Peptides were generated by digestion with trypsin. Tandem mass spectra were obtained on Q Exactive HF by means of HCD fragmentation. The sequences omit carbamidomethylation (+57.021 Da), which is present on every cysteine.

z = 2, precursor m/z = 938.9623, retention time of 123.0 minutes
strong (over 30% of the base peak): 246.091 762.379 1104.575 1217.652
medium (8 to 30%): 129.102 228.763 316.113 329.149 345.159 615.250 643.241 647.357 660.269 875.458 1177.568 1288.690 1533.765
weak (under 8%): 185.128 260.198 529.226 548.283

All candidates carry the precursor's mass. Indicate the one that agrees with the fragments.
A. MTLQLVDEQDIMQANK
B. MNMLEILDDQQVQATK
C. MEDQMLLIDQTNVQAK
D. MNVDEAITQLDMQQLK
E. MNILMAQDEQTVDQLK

(D)

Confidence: 99%
Ions assigned:
| m/z | ion |
|---|---|
| 129.102 | y1-H2O+ |
| 185.128 | internal AI |
| 246.091 | b2+ |
| 260.198 | y2+ |
| 316.113 | internal DEA |
| 345.159 | b3+ |
| 643.241 | b6-NH3+ |
| 647.357 | y5+ |
| 660.269 | b6+ |
| 762.379 | y6+ |
| 875.458 | y7+ |
| 1104.575 | y9+ |
| 1217.652 | y10+ |
| 1288.690 | y11+ |